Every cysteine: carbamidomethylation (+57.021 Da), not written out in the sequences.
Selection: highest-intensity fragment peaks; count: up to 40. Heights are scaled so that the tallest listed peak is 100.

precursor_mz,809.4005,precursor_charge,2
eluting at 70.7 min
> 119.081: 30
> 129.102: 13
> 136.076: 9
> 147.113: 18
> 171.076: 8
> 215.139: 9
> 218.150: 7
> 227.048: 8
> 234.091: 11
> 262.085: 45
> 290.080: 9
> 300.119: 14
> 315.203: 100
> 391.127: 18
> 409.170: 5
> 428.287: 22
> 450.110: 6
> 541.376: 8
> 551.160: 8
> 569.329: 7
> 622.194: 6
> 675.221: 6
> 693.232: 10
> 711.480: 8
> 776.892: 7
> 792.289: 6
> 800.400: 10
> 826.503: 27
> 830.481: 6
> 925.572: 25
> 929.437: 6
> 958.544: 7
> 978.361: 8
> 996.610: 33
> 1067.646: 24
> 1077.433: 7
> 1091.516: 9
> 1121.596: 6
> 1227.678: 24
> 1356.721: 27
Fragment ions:
147.113,y1 +K
218.150,y2 +A
315.203,y3 +P
428.287,y4 +I
541.376,y5 +I
711.480,y7 +AV
826.503,y8 +D
925.572,y9 +V
996.610,y10 +A
1067.646,y11 +A
1227.678,y12 +C
1356.721,y13 +E
262.085,b2 +TC
391.127,b3 +E
551.160,b4 +C
622.194,b5 +A
693.232,b6 +A
978.361,b9 +VDA
1077.433,b10 +V
129.102,y1-H2O
675.221,b6-H2O
234.091,a2
800.400,parent-H2O^2+
290.080,internal CE
450.110,internal CEC
Best match: TCECAAVDAVIIPAK (confidence 99%)
Theoretical neutral mass: 1616.7902 Da | Bond coverage: 13 of 14 | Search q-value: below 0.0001 | Order not shown by the fragments: T1-C2

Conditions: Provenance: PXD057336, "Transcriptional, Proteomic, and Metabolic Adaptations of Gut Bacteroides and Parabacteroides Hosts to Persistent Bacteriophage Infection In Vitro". The enzyme used for digestion was trypsin. Acquisition details: instrument Orbitrap Exploris 480, fragmentation HCD.